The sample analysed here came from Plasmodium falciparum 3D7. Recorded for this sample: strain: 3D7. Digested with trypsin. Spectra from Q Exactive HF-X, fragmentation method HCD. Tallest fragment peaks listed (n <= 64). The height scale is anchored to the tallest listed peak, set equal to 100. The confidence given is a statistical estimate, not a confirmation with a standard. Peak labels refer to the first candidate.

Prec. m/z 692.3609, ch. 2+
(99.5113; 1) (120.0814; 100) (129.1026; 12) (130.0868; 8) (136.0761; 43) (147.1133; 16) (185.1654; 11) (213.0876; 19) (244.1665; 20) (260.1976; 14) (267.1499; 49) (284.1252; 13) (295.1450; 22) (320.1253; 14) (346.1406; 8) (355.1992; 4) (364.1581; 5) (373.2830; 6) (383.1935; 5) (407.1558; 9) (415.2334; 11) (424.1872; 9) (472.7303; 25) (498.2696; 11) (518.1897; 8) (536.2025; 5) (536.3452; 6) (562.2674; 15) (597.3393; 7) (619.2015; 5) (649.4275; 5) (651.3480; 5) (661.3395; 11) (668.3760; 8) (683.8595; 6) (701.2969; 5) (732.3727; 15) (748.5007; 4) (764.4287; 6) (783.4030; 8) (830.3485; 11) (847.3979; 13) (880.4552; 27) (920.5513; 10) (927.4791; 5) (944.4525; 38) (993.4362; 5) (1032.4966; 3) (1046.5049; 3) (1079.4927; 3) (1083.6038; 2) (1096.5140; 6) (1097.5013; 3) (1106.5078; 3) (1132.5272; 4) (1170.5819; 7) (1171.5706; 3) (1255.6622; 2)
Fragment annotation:
147.1133,y1
260.1976,y2
373.2830,y3
536.3452,y4
649.4275,y5
748.5007,y6
920.5513,y8
1083.6038,y9
1255.6622,y11
129.1026,y1-H2O
130.0868,y1-NH3
619.2015,b6-NH3
993.4362,b9-H2O
1106.5078,b10-H2O
683.8595,precursor-NH3^2+
136.0761,immonium Y
Hits:
1. QGDYGDVLYILK, 0.99
Mods: none
Monoisotopic mass: 1382.7082 Da
Share of listed intensity explained: 21%
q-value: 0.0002